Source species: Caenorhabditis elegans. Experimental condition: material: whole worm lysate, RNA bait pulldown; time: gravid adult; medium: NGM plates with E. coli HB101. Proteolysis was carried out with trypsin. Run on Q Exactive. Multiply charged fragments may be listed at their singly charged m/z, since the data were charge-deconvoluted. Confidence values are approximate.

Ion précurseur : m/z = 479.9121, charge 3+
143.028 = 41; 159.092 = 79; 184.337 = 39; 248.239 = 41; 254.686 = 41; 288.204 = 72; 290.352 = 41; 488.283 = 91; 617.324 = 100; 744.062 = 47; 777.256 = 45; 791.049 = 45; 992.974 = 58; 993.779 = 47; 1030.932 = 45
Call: ASAVYDTLEAELR, probability 90%
Chemical formula: C62H100N16O23
Calculated mass: 1436.7147 Da
Mass error: -0.2 ppm
Bonds covered: 3 of 12
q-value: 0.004
Protein match: Exportin-7 (xpo-7, Q18476)
Location: 575-587
Fragment assignments: 617.324 y5, 488.283 y4, 288.204 y2